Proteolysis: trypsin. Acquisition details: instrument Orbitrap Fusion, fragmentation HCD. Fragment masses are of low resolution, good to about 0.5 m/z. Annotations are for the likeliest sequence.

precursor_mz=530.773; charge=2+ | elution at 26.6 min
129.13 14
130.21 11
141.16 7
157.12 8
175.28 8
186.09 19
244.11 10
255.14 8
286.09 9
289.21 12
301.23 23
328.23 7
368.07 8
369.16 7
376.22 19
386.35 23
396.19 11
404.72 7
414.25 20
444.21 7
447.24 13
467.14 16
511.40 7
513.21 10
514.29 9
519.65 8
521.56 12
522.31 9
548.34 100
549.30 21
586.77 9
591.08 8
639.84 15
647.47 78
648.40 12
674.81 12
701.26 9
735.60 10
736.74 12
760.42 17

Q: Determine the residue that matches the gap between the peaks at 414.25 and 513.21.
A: The gap comes to 98.96. The residue that fits is valine (V), residue mass 99.07.

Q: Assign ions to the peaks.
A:
ion	m/z
y1 +R	175.28
y3 +GG	289.21
y4 +S	376.22
y5 +A	447.24
y6 +T	548.34
y7 +V	647.47
y8 +L	760.42
b3 +GGA	186.09
b4 +D	301.23
b5 +L	414.25
b6 +V	513.21
y1-H2O	157.12
b5-H2O	396.19
y6 isotope	549.30
y7 isotope	648.40

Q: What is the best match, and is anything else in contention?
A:
1. GGADLVTASGGR	near certain